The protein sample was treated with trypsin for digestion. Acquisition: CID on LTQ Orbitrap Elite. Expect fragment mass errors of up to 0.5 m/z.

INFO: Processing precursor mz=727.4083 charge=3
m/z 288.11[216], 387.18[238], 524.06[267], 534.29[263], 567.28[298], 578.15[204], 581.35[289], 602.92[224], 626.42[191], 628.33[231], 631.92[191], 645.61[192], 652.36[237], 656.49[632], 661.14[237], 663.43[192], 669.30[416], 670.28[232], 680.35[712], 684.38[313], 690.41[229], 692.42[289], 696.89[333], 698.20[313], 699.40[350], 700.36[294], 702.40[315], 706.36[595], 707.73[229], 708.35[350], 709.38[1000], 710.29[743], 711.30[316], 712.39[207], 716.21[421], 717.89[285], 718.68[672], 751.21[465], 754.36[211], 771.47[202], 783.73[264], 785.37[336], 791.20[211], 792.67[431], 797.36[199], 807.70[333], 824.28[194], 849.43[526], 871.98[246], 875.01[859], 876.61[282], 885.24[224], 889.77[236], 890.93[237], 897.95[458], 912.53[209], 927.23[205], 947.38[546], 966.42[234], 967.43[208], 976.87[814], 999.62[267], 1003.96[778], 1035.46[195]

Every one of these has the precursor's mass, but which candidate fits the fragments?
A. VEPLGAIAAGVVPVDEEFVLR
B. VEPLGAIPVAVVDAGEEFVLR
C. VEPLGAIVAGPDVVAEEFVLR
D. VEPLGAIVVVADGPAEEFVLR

Candidate B, VEPLGAIPVAVVDAGEEFVLR. Counting the matched b and y ions gives 10 for A, 16 for B, 10 for C and 10 for D.

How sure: secure
Annotated peaks: y2 (288.11); y3 (387.18); b11++ (524.06); y4 (534.29); b6 (567.28); y5 (663.43); b7 (680.35); y13++ (702.40); y14++ (751.21); y15++ (807.70); b17++ (824.28); y7 (849.43); b9 (876.61); b18++ (897.95); b10 or b19++ (947.38); y19++ (976.87); b20++ (1003.96); y9 (1035.46)